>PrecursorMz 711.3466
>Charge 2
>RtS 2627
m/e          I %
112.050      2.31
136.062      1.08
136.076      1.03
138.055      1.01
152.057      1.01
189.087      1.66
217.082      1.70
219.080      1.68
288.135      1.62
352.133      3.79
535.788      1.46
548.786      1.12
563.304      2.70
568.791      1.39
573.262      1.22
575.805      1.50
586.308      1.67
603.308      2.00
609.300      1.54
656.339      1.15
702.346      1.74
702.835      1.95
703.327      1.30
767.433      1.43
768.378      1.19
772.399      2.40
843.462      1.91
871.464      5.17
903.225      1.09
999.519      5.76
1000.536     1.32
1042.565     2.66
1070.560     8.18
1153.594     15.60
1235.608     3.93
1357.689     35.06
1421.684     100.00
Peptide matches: {"SEAERKAVQAM[Oxidation]W": 0.99}
Modified residues: oxidation on M11
Mass error: +1.2 ppm
Bonds covered: 7 of 11
Protein match: Cytoglobin (CYGB, Q8WWM9)
Species: Homo sapiens
Measured neutral mass: 1420.679 Da
Stretches of unproven order: S1-E2, A3-R5, K6-A7
Fragment annotation:
- 189.09: a2
- 217.08: b2
- 288.14: y2-CH4SO
- 352.13: y2
- 535.79: b10 2+
- 573.26: b5
- 603.31: y10 2+
- 609.30: b11 2+
- 702.35: prec-H2O 2+
- 702.84: prec-NH3 2+
- 772.40: b7
- 871.46: b8
- 999.52: b9
- 1042.57: a10
- 1070.56: b10
- 1153.59: b11-CH4SO
- 1421.68: prec

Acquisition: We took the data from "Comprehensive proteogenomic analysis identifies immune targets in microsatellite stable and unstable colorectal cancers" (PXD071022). This one is from Homo sapiens. The peptides went into the measurement without being digested by a protease. The experiment used Orbitrap Ascend as its mass spectrometer.